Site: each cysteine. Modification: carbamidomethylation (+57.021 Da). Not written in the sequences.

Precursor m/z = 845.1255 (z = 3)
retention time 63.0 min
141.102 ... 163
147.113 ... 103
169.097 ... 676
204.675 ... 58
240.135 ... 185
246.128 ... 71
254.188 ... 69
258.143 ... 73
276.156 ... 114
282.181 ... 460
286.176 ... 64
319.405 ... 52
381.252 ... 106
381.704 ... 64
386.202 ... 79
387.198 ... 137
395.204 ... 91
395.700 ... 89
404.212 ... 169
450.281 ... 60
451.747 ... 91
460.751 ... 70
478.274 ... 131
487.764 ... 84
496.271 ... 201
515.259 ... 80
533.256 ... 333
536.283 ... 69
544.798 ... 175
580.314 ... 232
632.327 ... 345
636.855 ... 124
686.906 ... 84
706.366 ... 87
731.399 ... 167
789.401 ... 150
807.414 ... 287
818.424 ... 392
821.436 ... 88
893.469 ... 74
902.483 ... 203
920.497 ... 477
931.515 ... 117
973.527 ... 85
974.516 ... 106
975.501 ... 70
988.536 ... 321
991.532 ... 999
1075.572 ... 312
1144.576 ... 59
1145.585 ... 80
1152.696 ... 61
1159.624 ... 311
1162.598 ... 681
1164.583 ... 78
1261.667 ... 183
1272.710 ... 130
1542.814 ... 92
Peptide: AVGHINNTIAPALVSSGLSVVEQEK (secure, 99%)
Elemental formula: C110H185N31O37; Theoretical neutral mass: 2532.3548 Da; Share of listed intensity explained: 90%; From protein: phosphopyruvate hydratase (ENO2, G1SK04); Species: Oryctolagus cuniculus; Neutral mass: 2532.355 Da
Ions assigned:
991.53 → b10
1162.60 → y11
169.10 → internal AP
920.50 → b9
282.18 → internal IAP
818.42 → y7
632.33 → y5
533.26 → y4
988.54 → y9
1075.57 → y10
1159.62 → b12
807.41 → b8
580.31 → b12²⁺
902.48 → b9-H2O
496.27 → b10²⁺
240.14 → internal APA
1261.67 → y12
544.80 → b11²⁺
404.21 → y3
731.40 → y6
141.10 → internal AP-CO
789.40 → b8-H2O
478.27 → b5
1272.71 → b13
636.86 → b13²⁺
931.52 → y8
276.16 → y2
381.25 → internal PALV
974.52 → b10-NH3
147.11 → y1
395.20 → b8-H2O²⁺
451.75 → b9-H2O²⁺
395.70 → b8-NH3²⁺
706.37 → b7
973.53 → b10-H2O
487.76 → b10-NH3²⁺
1145.59 → y11-NH3
386.20 → y3-H2O
893.47 → b19-NH3²⁺
258.14 → y2-H2O
460.75 → b9²⁺
536.28 → b11-NH3²⁺
286.18 → internal TIA
450.28 → a5
1144.58 → y11-H2O

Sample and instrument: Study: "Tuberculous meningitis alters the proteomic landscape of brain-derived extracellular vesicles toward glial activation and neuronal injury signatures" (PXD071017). Sample origin: Oryctolagus cuniculus. Experimental condition: material: brain-derived extracellular vesicles. Digestion of the proteins employed trypsin. Spectrometer: Orbitrap Exploris 240.